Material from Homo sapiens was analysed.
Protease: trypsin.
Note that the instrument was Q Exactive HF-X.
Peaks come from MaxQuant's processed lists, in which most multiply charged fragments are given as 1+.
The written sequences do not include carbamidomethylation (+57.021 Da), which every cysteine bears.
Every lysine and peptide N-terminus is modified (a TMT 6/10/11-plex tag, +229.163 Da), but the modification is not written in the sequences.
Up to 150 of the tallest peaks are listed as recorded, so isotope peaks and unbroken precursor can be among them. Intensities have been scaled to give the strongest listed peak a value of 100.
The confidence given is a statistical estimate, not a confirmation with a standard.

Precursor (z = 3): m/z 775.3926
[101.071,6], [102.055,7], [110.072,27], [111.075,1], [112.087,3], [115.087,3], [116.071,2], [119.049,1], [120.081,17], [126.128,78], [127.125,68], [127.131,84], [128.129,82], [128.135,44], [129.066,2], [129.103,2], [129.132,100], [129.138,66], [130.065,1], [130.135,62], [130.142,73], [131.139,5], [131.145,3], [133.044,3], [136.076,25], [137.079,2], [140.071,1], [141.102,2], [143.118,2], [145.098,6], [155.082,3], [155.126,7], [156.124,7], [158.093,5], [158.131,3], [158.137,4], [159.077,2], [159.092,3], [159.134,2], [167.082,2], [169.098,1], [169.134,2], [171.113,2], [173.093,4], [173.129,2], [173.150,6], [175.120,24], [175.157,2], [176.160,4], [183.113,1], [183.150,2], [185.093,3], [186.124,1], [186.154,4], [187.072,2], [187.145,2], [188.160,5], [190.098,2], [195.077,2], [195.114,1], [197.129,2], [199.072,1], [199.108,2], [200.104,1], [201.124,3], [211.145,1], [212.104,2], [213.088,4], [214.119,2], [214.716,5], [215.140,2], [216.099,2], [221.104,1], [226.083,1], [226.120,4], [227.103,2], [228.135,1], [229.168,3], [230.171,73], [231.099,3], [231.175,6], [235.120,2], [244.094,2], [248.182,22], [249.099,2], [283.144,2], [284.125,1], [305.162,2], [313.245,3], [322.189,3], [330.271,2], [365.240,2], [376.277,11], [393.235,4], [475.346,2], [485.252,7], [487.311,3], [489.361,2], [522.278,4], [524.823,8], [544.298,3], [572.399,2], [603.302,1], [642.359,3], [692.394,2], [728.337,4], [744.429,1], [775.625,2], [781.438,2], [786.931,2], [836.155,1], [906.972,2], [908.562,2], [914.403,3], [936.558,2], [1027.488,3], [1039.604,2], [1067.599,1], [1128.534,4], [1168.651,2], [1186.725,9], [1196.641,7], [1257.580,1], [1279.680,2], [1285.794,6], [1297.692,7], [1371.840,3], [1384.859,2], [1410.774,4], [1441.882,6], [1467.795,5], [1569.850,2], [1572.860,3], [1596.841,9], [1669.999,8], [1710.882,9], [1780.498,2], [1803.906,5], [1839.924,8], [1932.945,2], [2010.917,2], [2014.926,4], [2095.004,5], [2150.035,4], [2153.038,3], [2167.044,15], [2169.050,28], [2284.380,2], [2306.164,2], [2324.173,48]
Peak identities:
imm. E: 102.055
imm. R-NH3: 112.087
imm. F: 120.081
reporter ion: 126.128
reporter ion: 127.125
reporter ion: 127.131
reporter ion: 128.129
reporter ion: 128.135
reporter ion: 129.132
reporter ion: 129.138
reporter ion: 130.135
reporter ion: 130.142
reporter ion: 131.139
reporter ion: 131.145
imm. Y: 136.076
imm. Y 13C: 137.079
y1-NH3: 158.093
y1: 175.120
intact tag: 230.171
intact tag 13C: 231.175
y2-NH3: 305.162
y2: 322.189
a1: 365.240
b1: 393.235
y3: 485.252
b2: 522.278
y5: 728.337
a4: 908.562
y7: 914.403
b4: 936.558
y8: 1027.488
a5: 1039.604
b5: 1067.599
y9: 1128.534
a6: 1168.651
b6: 1196.641
y10: 1257.580
b7-H2O: 1279.680
b7: 1297.692
b8: 1410.774
b9: 1467.795
b10: 1596.841
b11: 1710.882
b12: 1839.924
prec: 2324.173
Likeliest peptide: YEGKMETLGENEYFR 0.99
Mods: only the fixed ones; Theoretical neutral mass: 2323.1560 Da; Mass error: -0.0 ppm; Share of listed intensity explained: 72%; Bond coverage: 13 of 14; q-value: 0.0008; Protein: E3 ubiquitin-protein ligase CBL (CBL, P22681); Protein's organism: Homo sapiens